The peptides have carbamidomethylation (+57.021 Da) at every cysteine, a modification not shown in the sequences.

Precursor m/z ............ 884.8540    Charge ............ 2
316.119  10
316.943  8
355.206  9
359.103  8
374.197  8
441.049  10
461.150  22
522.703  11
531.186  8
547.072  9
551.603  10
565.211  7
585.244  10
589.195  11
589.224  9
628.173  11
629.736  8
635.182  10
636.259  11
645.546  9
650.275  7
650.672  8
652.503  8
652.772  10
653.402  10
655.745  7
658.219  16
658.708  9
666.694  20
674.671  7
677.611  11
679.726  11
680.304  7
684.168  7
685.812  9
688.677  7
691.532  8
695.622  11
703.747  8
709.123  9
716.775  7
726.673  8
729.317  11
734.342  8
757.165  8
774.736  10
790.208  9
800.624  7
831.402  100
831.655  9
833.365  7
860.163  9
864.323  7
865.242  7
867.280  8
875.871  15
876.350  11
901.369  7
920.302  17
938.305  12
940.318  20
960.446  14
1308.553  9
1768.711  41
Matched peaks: 734.342 -> y6+, 831.402 -> y7+ +P, 960.446 -> y8+ +E, 1308.553 -> y11+ +SCT, 461.150 -> b4+, 938.305 -> b8+, 920.302 -> b8-H2O+, 876.350 -> precursor-NH3++
Potential peptides:
1) SDEESCTEPPQCTTK: 0.90
Modifications: only the fixed ones | Elemental formula: C68H109N19O32S2 | Calculated monoisotopic mass: 1767.6927 Da | Backbone bonds with an ion: 4 of 14 | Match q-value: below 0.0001

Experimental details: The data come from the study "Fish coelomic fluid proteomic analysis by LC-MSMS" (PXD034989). Peptides were generated by digestion with trypsin. Acquisition instrument: timsTOF Pro.